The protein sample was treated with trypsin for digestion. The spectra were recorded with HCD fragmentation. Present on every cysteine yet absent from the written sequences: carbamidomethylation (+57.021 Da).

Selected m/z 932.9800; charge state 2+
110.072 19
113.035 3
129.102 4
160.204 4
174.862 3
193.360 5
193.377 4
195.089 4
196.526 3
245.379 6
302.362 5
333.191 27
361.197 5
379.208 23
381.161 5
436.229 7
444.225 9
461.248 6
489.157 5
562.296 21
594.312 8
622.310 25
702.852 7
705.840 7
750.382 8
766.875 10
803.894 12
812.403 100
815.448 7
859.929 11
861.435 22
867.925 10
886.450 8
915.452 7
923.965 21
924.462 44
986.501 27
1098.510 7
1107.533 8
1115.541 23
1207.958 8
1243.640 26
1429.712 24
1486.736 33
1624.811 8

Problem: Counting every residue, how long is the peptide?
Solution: The peptide is 16 residues long.

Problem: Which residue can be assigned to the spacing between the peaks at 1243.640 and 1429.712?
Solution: The separation is 186.072, consistent with tryptophan (W) at residue mass 186.079.

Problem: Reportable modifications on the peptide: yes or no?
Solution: The answer is no.

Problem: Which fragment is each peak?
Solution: 333.191 is y2 +WK, 461.248 is y3 +Q, 562.296 is y4 +T, 986.501 is y9, 1115.541 is y10 +E, 1243.640 is y11 +K, 1429.712 is y12 +W, 1486.736 is y13 +G, 812.403 is y14²⁺ +H, 379.208 is b3 +IQH, 436.229 is b4 +G, 622.310 is b5 +W, 1107.533 is b10, 702.852 is b13²⁺ +PVT, 766.875 is b14²⁺ +Q, 859.929 is b15²⁺ +W, 129.102 is y1-H2O, 444.225 is y3-NH3, 1098.510 is y10-NH3, 803.894 is y14-NH3²⁺, 867.925 is y15-NH3²⁺, 361.197 is b3-H2O, 861.435 is b7-H2O, 594.312 is a5, 923.965 is parent-H2O²⁺, 924.462 is parent-NH3²⁺, 195.089 is internal HG, 110.072 is H immonium

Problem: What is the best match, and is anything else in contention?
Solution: IQHGWKEGNGPVTQWK [0.99]

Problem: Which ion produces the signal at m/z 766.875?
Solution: The peak at m/z 766.875 belongs to b14²⁺, i.e. the first 14 residues (IQHGWKEGNGPVTQ), charge 2+.